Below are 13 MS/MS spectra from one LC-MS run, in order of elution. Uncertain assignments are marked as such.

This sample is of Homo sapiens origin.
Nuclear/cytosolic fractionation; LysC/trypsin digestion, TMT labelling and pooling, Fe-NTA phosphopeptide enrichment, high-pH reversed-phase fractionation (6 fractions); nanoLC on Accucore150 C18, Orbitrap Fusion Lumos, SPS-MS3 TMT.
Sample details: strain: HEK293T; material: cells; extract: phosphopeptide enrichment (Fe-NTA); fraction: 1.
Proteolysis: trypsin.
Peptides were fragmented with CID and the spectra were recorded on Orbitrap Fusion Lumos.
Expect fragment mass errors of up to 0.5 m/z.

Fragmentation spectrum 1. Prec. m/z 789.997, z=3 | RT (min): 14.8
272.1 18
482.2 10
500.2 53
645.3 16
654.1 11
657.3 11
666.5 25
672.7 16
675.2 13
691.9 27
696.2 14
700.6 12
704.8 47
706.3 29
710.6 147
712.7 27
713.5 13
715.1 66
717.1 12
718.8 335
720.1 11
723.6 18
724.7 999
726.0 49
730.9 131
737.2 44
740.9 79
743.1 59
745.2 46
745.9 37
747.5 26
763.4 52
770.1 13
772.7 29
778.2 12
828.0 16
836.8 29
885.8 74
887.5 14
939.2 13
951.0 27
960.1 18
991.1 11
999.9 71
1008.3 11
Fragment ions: 724.7 -> y5, 885.8 -> y13^2+, 666.5 -> y10-H3PO4^2+, 500.2 -> b3-H3PO4, 999.9 -> b14-H3PO4^2+
Proposed sequence: (+229.16)-NSS(+79.97)PEDRYEEQERS(+79.97)PR - 0.80 or (+229.16)-NS(+79.97)SPEDRYEEQERS(+79.97)PR - 0.10

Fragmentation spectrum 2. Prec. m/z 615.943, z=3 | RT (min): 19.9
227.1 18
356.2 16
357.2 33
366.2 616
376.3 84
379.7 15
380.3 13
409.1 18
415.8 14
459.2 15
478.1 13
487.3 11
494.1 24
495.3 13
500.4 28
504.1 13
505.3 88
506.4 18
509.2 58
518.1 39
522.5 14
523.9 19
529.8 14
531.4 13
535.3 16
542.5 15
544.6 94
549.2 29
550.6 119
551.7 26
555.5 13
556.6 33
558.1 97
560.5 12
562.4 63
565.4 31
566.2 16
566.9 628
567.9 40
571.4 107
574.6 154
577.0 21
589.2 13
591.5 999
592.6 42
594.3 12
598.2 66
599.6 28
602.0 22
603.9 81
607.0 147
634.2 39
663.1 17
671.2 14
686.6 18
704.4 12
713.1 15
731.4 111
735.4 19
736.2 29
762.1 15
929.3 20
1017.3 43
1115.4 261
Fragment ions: 376.3 -> y1 +K(+229.16), 505.3 -> y2 +E, 731.4 -> y4 +PE, 366.2 -> y4^2+, 566.9 -> y8^2+, 929.3 -> b6, 494.1 -> b7^2+ +G, 1115.4 -> b8 +E, 607.0 -> b9^2+ +P, 602.0 -> y9-H3PO4^2+, 509.2 -> b8-H3PO4^2+, 549.2 -> b8-H2O^2+, 558.1 -> b8^2+ or b9-H3PO4^2+, 506.4 -> y2 iso1
Proposed sequence: (+229.16)-SNDS(+79.97)TDGEPEEK(+229.16) - 0.55 or (+229.16)-S(+79.97)NDSTDGEPEEK(+229.16) - 0.25 or (+229.16)-SNDST(+79.97)DGEPEEK(+229.16) - 0.15

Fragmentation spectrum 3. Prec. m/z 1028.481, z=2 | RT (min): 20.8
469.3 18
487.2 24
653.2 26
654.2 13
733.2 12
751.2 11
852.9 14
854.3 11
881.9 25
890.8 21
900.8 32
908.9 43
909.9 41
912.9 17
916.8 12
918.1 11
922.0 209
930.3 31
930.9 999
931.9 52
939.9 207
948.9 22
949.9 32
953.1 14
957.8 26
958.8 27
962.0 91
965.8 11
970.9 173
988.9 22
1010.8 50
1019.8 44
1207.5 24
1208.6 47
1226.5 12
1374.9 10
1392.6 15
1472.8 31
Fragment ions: 487.2 -> y5, 653.2 -> y7-H3PO4, 1207.5 -> b10-H3PO4
Proposed sequence: (+229.16)-THTTALAGRS(+79.97)PS(+79.97)PASGR - 0.55 or (+229.16)-THTTALAGRS(+79.97)PSPAS(+79.97)GR - 0.15

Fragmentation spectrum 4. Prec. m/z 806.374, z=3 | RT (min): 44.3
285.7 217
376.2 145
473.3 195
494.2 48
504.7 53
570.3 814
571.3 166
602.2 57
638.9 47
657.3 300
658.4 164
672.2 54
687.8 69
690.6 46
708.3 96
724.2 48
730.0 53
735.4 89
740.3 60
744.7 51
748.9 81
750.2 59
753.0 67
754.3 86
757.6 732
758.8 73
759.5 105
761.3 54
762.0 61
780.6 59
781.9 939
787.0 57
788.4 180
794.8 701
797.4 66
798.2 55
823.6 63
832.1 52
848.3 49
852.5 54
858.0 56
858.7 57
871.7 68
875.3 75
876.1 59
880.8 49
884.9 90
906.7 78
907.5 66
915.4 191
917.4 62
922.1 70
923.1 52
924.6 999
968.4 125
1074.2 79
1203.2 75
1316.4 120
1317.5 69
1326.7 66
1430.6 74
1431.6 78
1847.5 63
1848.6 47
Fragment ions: 376.2 -> y1 +K(+229.16), 473.3 -> y2 +P, 570.3 -> y3 +P, 285.7 -> y3^2+, 657.3 -> y4 +S, 494.2 -> y7^2+ +SQD, 672.2 -> y10^2+ +ELN, 780.6 -> y12^2+ +SE, 1074.2 -> b8, 602.2 -> b9^2+ +E, 1316.4 -> b10 +L, 1430.6 -> b11 +N, 759.5 -> b12^2+ +S, 880.8 -> b14^2+ +QD, 1847.5 -> b15 +S, 924.6 -> b15^2+, 754.3 -> y5-H2O, 871.7 -> b14-H2O^2+, 875.3 -> b15-H3PO4^2+, 915.4 -> b15-H2O^2+, 571.3 -> y3 iso1, 658.4 -> y4 iso1, 1317.5 -> b10 iso1, 1431.6 -> b11 iso1, 1848.6 -> b15 iso1
Proposed sequence: (+229.16)-SASS(+79.97)DTSEELNSQDSPPK(+229.16) - 0.40 or (+229.16)-SAS(+79.97)SDTSEELNSQDSPPK(+229.16) - 0.35 or (+229.16)-S(+79.97)ASSDTSEELNSQDSPPK(+229.16) - 0.05 or (+229.16)-SASSDT(+79.97)SEELNSQDSPPK(+229.16) - 0.05

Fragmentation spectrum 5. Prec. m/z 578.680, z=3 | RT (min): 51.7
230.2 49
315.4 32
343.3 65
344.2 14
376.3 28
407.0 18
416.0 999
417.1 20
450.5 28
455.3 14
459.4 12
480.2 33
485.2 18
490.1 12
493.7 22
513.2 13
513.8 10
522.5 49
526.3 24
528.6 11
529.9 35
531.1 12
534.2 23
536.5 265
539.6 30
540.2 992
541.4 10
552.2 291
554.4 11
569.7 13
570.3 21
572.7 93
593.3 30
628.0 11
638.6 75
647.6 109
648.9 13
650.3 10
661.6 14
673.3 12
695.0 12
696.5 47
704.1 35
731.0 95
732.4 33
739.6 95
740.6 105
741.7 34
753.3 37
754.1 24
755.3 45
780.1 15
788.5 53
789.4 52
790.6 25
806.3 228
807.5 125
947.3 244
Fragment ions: 376.3 -> y1 +K(+229.16), 416.0 -> y3^2+ +PK(+229.16), 696.5 -> y8^2+, 343.3 -> b1 +(+229.16)-I, 480.2 -> b2 +H, 593.3 -> b3 +L, 450.5 -> y4-H3PO4^2+, 493.7 -> y5-H3PO4^2+, 522.5 -> y6-H3PO4^2+, 647.6 -> y8-H3PO4^2+, 806.3 -> b6-H3PO4, 315.4 -> a1, 572.7 -> p-H2O^3+, 807.5 -> b6-H3PO4 iso1
Proposed sequence: (+229.16)-IHLGSS(+79.97)PK(+229.16)K(+229.16) - 0.75 or (+229.16)-IHLGS(+79.97)SPK(+229.16)K(+229.16) - 0.20

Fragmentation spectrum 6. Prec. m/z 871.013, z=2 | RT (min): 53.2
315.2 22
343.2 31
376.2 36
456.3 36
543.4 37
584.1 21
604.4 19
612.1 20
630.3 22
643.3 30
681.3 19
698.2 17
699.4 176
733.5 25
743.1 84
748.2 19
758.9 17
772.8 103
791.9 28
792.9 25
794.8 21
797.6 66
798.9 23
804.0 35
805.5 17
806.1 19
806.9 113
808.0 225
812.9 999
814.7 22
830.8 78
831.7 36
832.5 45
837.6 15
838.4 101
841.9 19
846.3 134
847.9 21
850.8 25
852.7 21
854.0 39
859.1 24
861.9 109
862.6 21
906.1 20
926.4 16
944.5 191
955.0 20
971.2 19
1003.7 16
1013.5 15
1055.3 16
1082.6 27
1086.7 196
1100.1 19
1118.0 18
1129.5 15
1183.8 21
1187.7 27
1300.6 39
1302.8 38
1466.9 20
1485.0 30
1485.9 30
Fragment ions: 376.2 -> y1 +K(+229.16), 733.5 -> y2 +K(+229.16), 944.5 -> y4 +PN, 643.3 -> y7^2+ +SSS(+79.97), 343.2 -> b1 +(+229.16)-I, 456.3 -> b2 +I, 543.4 -> b3 +S, 630.3 -> b4 +S, 1187.7 -> y7-H3PO4, 1300.6 -> y8-H3PO4, 699.4 -> b5-H3PO4, 315.2 -> a1, 861.9 -> p-H2O^2+
Proposed sequence: (+229.16)-IISSS(+79.97)PNK(+229.16)K(+229.16) - 0.98
Chemical formula: C66[13C]12H137N15[15N]3O23P
Backbone bonds with an ion: 7 of 8

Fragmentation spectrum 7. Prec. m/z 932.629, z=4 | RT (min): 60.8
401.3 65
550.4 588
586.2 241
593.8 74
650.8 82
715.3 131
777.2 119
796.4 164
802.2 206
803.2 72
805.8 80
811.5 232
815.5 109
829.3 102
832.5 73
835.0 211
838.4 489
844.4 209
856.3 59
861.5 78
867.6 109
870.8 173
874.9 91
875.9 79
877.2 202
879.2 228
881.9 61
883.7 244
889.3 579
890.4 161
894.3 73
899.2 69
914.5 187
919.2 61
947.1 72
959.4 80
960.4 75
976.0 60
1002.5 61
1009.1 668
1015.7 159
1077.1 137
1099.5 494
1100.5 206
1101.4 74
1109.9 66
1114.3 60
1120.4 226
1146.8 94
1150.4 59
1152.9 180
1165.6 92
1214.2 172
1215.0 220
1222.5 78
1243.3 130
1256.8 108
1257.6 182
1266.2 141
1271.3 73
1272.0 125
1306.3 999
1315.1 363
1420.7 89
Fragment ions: 401.3 -> y3 +EPR, 586.2 -> y5 +GQ, 715.3 -> y6 +E, 802.2 -> y7 +S, 889.3 -> y8 +S, 1002.5 -> y9 +I, 1099.5 -> y10 +P, 550.4 -> y10^2+, 593.8 -> y11^2+ +S, 650.8 -> y13^2+ +GG, 856.3 -> y16^2+ +S(+79.97)DE, 874.9 -> y23^3+, 811.5 -> b12^2+, 1009.1 -> b15^2+ +S(+79.97)EV, 1214.2 -> b18^2+ +S(+79.97)DE, 1272.0 -> b20^2+ +GG, 1315.1 -> b21^2+ +S, 1165.6 -> b18-H3PO4^2+, 1222.5 -> b20-H3PO4^2+, 1266.2 -> b21-H3PO4^2+, 959.4 -> b7-H2O or b14^2+, 1243.3 -> b19^2+ or y12, 1306.3 -> b21-H2O^2+ or b21-NH3^2+, 803.2 -> y7 iso1, 890.4 -> y8 iso1, 1100.5 -> y10 iso1
Proposed sequence: (+229.16)-ESESALMEDRDES(+79.97)EVS(+79.97)DEGGSPISSEGQEPR - 0.30 or (+229.16)-ES(+79.97)ESALMEDRDESEVS(+79.97)DEGGSPISSEGQEPR - 0.20 or (+229.16)-ES(+79.97)ESALMEDRDESEVSDEGGS(+79.97)PISSEGQEPR - 0.15 or (+229.16)-ESES(+79.97)ALMEDRDESEVS(+79.97)DEGGSPISSEGQEPR - 0.15

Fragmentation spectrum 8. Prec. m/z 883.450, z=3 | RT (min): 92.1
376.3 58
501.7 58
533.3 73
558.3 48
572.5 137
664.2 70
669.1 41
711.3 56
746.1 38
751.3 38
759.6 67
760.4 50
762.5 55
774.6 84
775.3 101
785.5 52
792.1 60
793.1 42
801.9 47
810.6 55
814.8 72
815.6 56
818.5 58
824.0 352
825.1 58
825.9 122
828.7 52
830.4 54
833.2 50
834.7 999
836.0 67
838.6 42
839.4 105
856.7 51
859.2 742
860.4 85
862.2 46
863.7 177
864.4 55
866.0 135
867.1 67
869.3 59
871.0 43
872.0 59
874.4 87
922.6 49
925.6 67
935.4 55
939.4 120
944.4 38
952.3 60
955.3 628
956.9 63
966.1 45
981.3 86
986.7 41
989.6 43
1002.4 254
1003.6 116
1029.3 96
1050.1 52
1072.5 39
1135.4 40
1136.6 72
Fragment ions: 376.3 -> y1 +K(+229.16), 664.2 -> y4 +NSS, 1002.4 -> y7 +PLQ, 824.0 -> b11^2+, 1050.1 -> b15^2+, 863.7 -> b12-H2O^2+, 775.3 -> b11-H3PO4^2+ or y5-NH3
Proposed sequence: (+229.16)-RLSC(+57.02)SELS(+79.97)LYQPLQNSSK(+229.16) - 0.70 or (+229.16)-RLSC(+57.02)S(+79.97)ELSLYQPLQNSSK(+229.16) - 0.10 or (+229.16)-RLS(+79.97)C(+57.02)SELSLYQPLQNSSK(+229.16) - 0.05 or (+229.16)-RLSC(+57.02)SELSLY(+79.97)QPLQNSSK(+229.16) - 0.05

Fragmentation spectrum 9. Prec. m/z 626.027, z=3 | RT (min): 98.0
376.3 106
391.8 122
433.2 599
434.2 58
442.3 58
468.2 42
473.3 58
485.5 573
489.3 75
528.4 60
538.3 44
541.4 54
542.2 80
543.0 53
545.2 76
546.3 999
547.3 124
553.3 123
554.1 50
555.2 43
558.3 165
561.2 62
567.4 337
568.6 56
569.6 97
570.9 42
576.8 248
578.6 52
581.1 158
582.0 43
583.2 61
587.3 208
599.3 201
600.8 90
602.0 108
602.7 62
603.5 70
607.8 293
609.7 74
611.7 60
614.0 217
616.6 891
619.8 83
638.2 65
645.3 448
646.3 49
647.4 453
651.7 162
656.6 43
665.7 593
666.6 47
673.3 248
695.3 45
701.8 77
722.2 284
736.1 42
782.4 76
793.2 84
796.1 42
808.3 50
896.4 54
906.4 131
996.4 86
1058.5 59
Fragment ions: 376.3 -> y1 +K(+229.16), 433.2 -> y2 +G, 546.3 -> y3 +L, 645.3 -> y4 +V, 782.4 -> y5 +H, 391.8 -> y5^2+, 442.3 -> y6^2+ +T, 485.5 -> y7^2+ +S, 542.2 -> y8^2+ +L, 599.3 -> y9^2+ +L, 647.4 -> y10^2+ +P, 583.2 -> b3 +(+229.16)-SVS(+79.97), 793.2 -> b5 +PL, 906.4 -> b6 +L, 665.7 -> b10^2+, 695.3 -> b5-H3PO4, 567.4 -> b9-H3PO4^2+, 673.3 -> b11-H3PO4^2+, 701.8 -> b12-H3PO4^2+, 616.6 -> b9^2+ or b10-H3PO4^2+, 434.2 -> y2 iso1, 547.3 -> y3 iso1, 646.3 -> y4 iso1
Proposed sequence: (+229.16)-SVS(+79.97)PLLSTHVLGK(+229.16) - 0.80 or (+229.16)-S(+79.97)VSPLLSTHVLGK(+229.16) - 0.20

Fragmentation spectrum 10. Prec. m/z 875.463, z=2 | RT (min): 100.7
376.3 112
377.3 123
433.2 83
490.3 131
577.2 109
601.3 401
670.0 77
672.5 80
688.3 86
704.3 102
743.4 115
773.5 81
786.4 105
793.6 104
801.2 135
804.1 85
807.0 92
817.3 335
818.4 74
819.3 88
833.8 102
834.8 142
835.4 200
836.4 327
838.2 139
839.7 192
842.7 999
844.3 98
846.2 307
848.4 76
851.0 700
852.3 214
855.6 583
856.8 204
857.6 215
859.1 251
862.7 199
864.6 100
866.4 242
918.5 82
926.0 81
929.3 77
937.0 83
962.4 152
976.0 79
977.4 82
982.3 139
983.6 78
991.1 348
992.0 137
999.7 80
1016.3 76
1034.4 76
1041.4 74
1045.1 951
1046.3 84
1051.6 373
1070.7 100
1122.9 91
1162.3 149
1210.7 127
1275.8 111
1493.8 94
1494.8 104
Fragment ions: 376.3 -> y1 +K(+229.16), 433.2 -> y2 +G, 601.3 -> y4 +PA, 377.3 -> b1 +(+229.16)-F, 490.3 -> b2 +L, 577.2 -> b3 +S, 819.3 -> b5 +LE, 962.4 -> y7-H3PO4, 1275.8 -> y10-H3PO4, 672.5 -> b4-H2O, 1051.6 -> b7-H3PO4, 866.4 -> p-H2O^2+
Proposed sequence: (+229.16)-FLSLEYS(+79.97)PAGK(+229.16) - 0.98
Chemical formula: C73[13C]8H127N14[15N]2O24P
Backbone bonds with an ion: 7 of 10

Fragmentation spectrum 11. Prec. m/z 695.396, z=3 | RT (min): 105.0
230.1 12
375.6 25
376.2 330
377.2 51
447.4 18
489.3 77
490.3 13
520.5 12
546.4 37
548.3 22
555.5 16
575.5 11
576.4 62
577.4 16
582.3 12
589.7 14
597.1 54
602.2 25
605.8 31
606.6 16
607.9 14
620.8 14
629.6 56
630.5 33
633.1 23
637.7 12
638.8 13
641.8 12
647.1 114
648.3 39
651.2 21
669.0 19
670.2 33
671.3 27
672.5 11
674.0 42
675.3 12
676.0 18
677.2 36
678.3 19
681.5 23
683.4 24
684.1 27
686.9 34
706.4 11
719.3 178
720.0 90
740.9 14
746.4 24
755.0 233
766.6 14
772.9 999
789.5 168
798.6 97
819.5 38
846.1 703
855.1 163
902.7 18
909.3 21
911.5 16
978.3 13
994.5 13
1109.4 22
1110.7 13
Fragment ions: 376.2 -> y1 +K(+229.16), 489.3 -> y2 +I, 576.4 -> y3 +S, 647.1 -> y4 +A, 746.4 -> y5 +V, 909.3 -> b6, 1109.4 -> b8 +SI, 605.8 -> b9^2+ +T, 719.3 -> b11^2+ +QV, 755.0 -> b12^2+ +A, 798.6 -> b13^2+ +S, 855.1 -> b14^2+ +I, 546.4 -> b8-H2O^2+, 789.5 -> b13-H2O^2+, 846.1 -> b14-H2O^2+, 377.2 -> y1 iso1, 490.3 -> y2 iso1, 577.4 -> y3 iso1
Proposed sequence: (+229.16)-LTGS(+79.97)QLSITQVASIK(+229.16) - 0.50 or (+229.16)-LTGSQLS(+79.97)ITQVASIK(+229.16) - 0.20 or (+229.16)-LT(+79.97)GSQLSITQVASIK(+229.16) - 0.15

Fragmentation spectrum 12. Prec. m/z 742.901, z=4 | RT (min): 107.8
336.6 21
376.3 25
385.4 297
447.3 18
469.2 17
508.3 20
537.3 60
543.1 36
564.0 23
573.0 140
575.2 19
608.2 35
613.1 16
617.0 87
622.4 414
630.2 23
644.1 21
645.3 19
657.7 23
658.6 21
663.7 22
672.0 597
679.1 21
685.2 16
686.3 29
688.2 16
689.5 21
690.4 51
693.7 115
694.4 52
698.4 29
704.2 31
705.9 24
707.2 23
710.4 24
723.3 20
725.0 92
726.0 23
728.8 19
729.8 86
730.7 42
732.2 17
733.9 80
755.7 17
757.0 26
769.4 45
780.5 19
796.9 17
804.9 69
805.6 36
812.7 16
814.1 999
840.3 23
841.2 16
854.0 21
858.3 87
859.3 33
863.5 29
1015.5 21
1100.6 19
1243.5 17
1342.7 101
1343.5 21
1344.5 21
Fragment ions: 376.3 -> y1 +K(+229.16), 336.6 -> y4^2+ +PQA, 769.4 -> y5 +P, 385.4 -> y5^2+, 617.0 -> y10^2+, 729.8 -> y12^2+ +PE, 814.1 -> y14^2+ +PA, 863.5 -> y15^2+ +V, 1015.5 -> b7, 573.0 -> b8^2+ +E, 622.4 -> b9^2+ +V, 1342.7 -> b10 +V, 672.0 -> b10^2+ or y4, 1343.5 -> b10 iso1
Proposed sequence: (+229.16)-TVSFS(+79.97)AIEVVPAPEPPPATPPQAK(+229.16) - 0.45 or (+229.16)-TVS(+79.97)FSAIEVVPAPEPPPATPPQAK(+229.16) - 0.35 or (+229.16)-T(+79.97)VSFSAIEVVPAPEPPPATPPQAK(+229.16) - 0.15

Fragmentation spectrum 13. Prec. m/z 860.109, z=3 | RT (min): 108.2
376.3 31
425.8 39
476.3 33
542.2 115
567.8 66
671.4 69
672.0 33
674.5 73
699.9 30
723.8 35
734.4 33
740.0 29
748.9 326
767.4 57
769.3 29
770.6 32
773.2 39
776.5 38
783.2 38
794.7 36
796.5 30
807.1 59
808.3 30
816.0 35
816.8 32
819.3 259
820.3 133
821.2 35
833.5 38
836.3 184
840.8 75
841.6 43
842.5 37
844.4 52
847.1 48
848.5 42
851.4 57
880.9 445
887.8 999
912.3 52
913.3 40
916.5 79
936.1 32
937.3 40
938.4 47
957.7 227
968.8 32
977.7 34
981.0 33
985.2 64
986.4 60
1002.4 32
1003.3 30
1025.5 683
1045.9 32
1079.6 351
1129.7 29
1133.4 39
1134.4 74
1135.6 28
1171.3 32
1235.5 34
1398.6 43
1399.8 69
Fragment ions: 767.4 -> y7, 699.9 -> y14^2+, 748.9 -> y15^2+ +P, 880.9 -> y17^2+ +PS(+79.97), 819.3 -> b6, 916.5 -> b7 +P, 1079.6 -> b20^2+, 674.5 -> b12-H3PO4^2+, 542.2 -> b8^2+ or b9-H3PO4^2+, 820.3 -> b6 iso1
Proposed sequence: (+229.16)-GAVYQAPS(+79.97)PPPAPVGLGSMAVFR - 0.90
Chemical formula: C112[13C]4H182N28[15N]O33PS
Backbone bonds with an ion: 6 of 22